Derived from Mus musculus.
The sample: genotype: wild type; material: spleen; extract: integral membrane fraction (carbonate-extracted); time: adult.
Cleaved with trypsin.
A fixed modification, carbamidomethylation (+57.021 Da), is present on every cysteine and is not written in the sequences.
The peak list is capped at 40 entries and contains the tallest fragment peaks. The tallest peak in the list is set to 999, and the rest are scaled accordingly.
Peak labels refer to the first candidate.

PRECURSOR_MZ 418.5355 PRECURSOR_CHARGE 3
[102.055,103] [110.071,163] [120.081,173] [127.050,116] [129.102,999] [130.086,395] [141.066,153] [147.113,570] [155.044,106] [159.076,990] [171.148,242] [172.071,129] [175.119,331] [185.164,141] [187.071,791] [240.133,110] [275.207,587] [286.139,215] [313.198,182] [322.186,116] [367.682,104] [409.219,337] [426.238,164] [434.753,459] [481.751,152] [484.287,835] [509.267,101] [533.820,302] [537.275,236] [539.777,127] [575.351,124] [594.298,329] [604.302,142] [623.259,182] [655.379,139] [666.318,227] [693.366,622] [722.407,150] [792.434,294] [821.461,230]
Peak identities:
- 102.055: imm E
- 120.081: imm F
- 129.102: y1-18
- 130.086: y1-17
- 147.113: y1
- 275.207: y2
- 426.238: y7^2+
- 481.751: y8-17^2+
- 575.351: y5
Best candidate: NCQFETAQKK
Estimated probability: 90%
Elemental formula: C52H84N16O18S
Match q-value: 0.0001
Protein: Disintegrin and metalloproteinase domain-containing protein 17 (Adam17, Q9Z0F8)
Protein positions: 524-533
Species: Mus musculus
Precursor neutral mass: 1252.585 Da